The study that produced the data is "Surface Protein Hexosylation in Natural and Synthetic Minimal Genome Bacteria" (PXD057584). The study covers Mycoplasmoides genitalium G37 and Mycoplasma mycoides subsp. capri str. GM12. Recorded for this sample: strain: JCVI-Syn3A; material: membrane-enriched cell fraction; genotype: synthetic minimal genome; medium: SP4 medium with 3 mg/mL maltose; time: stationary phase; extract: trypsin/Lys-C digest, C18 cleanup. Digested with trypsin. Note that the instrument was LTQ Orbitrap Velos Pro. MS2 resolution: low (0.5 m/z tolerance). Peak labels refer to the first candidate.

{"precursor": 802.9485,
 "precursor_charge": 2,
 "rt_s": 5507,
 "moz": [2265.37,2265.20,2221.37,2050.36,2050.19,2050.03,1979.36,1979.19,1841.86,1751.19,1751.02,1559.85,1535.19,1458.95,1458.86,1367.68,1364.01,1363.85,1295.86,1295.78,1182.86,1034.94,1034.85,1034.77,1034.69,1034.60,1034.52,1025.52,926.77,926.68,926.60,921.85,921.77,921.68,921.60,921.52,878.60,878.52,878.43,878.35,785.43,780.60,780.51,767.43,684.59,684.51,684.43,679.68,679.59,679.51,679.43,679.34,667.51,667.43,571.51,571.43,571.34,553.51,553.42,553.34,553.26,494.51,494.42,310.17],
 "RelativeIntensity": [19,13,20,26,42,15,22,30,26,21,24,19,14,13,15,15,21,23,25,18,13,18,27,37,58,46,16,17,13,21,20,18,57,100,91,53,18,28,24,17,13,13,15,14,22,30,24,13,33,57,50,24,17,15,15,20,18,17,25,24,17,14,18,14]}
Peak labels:
- 921.68: y8
- 1034.69: y9
- 679.51: y6
- 684.51: b6
- 1295.86: b12
- 553.42: b5-H2O
- 926.68: b8
- 571.43: b5
- 494.42: y4
- 667.51: b6-NH3
- 780.51: b7-NH3
- 1458.86: b13
- 310.17: y2
- 1182.86: b11
Proposed peptide: EITNLILEGQALYK
Est. probability: 0.90
Modifications: none
Theoretical neutral mass: 1603.8821 Da
Precursor error: +0.2 ppm
Bonds covered: 7 of 13
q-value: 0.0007
Neutral mass: 1603.882 Da